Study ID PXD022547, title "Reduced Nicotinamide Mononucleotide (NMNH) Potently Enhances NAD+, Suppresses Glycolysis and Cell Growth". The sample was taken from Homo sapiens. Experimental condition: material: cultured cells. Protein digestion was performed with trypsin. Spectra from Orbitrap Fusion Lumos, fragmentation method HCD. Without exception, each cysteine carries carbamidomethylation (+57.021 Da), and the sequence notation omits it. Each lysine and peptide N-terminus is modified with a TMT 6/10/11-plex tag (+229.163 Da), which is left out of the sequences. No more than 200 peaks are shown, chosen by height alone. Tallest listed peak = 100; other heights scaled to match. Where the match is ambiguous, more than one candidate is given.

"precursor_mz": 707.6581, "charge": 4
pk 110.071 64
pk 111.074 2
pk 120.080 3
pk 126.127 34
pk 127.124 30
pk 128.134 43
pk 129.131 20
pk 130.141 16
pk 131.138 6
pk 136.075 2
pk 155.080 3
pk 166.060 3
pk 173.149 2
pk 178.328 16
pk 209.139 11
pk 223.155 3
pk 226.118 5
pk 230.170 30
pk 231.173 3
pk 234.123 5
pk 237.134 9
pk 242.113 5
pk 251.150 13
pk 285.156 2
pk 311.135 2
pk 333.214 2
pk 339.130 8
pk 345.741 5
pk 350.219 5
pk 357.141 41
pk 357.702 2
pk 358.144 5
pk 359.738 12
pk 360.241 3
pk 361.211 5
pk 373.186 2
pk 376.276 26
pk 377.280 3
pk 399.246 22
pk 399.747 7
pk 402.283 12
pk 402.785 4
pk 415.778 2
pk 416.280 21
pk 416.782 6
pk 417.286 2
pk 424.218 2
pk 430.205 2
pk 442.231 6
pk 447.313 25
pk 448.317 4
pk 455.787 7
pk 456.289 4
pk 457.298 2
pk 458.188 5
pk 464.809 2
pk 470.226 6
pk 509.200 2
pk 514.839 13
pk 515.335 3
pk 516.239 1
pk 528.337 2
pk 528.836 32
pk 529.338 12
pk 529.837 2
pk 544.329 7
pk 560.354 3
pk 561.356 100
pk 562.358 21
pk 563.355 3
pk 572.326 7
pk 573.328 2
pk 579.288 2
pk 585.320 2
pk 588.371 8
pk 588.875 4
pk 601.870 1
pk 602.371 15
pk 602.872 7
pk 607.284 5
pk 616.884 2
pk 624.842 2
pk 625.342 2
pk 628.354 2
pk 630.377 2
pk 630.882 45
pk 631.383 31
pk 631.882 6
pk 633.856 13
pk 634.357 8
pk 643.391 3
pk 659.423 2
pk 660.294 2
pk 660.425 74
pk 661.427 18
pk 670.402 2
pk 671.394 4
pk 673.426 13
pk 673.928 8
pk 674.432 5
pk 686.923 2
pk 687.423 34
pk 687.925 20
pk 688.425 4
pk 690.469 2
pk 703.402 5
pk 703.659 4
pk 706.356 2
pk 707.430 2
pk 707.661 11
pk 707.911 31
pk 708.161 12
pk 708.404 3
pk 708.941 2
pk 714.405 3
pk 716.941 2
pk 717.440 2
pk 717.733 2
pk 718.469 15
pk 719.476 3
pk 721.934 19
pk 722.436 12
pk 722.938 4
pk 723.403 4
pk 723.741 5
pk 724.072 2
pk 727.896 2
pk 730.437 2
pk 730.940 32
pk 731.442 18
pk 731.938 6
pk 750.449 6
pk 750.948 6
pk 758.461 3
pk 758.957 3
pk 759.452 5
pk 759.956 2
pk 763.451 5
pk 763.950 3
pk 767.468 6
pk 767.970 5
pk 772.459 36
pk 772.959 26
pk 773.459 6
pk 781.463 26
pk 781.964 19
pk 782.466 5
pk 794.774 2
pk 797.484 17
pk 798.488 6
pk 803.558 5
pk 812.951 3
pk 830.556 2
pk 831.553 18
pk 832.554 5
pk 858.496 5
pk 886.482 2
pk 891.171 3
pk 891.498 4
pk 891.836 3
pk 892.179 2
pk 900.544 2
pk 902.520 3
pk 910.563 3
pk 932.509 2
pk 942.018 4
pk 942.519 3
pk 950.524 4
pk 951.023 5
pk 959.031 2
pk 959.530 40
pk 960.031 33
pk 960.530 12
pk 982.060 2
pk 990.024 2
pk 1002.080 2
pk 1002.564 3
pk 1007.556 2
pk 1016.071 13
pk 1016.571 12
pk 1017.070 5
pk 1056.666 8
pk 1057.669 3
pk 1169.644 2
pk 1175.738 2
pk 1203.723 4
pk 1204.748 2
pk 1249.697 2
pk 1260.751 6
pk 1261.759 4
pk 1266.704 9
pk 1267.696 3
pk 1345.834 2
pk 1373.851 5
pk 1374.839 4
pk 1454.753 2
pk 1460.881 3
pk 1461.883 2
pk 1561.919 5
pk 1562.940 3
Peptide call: MKLPQFGISTPGSDLHVNAK - almost certain, 99%
Chemical formula: C119[13C]12H214N29[15N]3O34S | Theoretical neutral mass: 2826.6035 Da | Precursor mass error: -0.1 ppm | Bonds covered: 18 of 19 | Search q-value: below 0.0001 | Protein match: Neuroblast differentiation-associated protein AHNAK (AHNAK, Q09666) | Protein positions: 5406-5425 | Protein's organism: Homo sapiens | Order not shown by the fragments: S13-D14
Ion assignments: 110.071 [imm H]; 111.074 [imm H isotope]; 120.080 [imm F]; 126.127 [reporter]; 127.124 [reporter]; 128.134 [reporter]; 129.131 [reporter]; 130.141 [reporter]; 131.138 [reporter]; 155.080 [internal PG]; 209.139 [internal HV-CO]; 223.155 [internal LH-CO]; 226.118 [internal PQ]; 230.170 [cleaved tag]; 231.173 [cleaved tag isotope]; 237.134 [internal HV]; 242.113 [internal PGS]; 251.150 [internal LH]; 285.156 [internal VNA]; 333.214 [a1+]; 350.219 [internal LHV]; 357.141 [internal PGSD]; 358.144 [internal PGSD isotope]; 359.738 [b2++]; 360.241 [b2++ isotope]; 361.211 [b1+]; 373.186 [internal PQF]; 376.276 [y1+]; 377.280 [y1+ isotope]; 399.246 [y5++]; 399.747 [y5++ isotope]; 416.280 [b3++]; 416.782 [b3++ isotope]; 417.286 [b3++ 2nd isotope]; 430.205 [internal PQFG]; 447.313 [y2+]; 448.317 [y2+ isotope]; 455.787 [y6++]; 456.289 [y6++ isotope]; 464.809 [b4++]; 470.226 [internal PGSDL]; 528.836 [b5++]; 529.338 [b5++ isotope]; 529.837 [b5++ 2nd isotope]; 544.329 [y3-NH3+]; 561.356 [y3+]; 562.358 [y3+ isotope]; 602.371 [b6++]; 602.872 [b6++ isotope]; 607.284 [internal PGSDLH]; 630.882 [b7++]; 631.383 [b7++ isotope]; 631.882 [b7++ 2nd isotope]; 633.856 [y10++]; 634.357 [y10++ isotope]; 660.425 [y4+]; 661.427 [y4+ isotope]; 687.423 [b8++]; 687.925 [b8++ isotope]; 688.425 [b8++ 2nd isotope]; 690.469 [a2+]; 703.402 [prec-NH3++++]; 703.659 [prec-NH3++++ isotope]; 707.661 [prec++++]; 707.911 [prec++++ isotope]; 708.161 [prec++++ 2nd isotope]; 718.469 [b2+]; 719.476 [b2+ isotope]; 721.934 [b9-H2O++]; 722.436 [b9-H2O++ isotope]; 722.938 [b9-H2O++ 2nd isotope]; 723.403 [b16+++]; 723.741 [b16+++ isotope]; 724.072 [b16+++ 2nd isotope]; 727.896 [y12++]; 730.940 [b9++]; 731.442 [b9++ isotope]; 731.938 [b9++ 2nd isotope]; 772.459 [b10-H2O++]; 772.959 [b10-H2O++ isotope]; 773.459 [b10-H2O++ 2nd isotope]; 781.463 [b10++]; 781.964 [b10++ isotope]; 782.466 [b10++ 2nd isotope]; 797.484 [y5+]; 798.488 [y5+ isotope]; 803.558 [a3+]; 812.951 [y14++]; 831.553 [b3+]; 832.554 [b3+ isotope]; 858.496 [b12++]; 886.482 [y15++]; 910.563 [y6+]; 951.023 [b14-NH3++]; 959.530 [b14++]; 960.031 [b14++ isotope]; 960.530 [b14++ 2nd isotope]; 990.024 [y17-H2O++]; 1007.556 [b15-NH3++]; 1016.071 [b15++]; 1016.571 [b15++ isotope]; 1017.070 [b15++ 2nd isotope]; 1056.666 [b5+]; 1057.669 [b5+ isotope]; 1169.644 [y9+]; 1175.738 [a6+]; 1203.723 [b6+]; 1260.751 [b7+]; 1261.759 [b7+ isotope]; 1266.704 [y10+]; 1373.851 [b8+]; 1460.881 [b9+]; 1461.883 [b9+ isotope]; 1561.919 [b10+]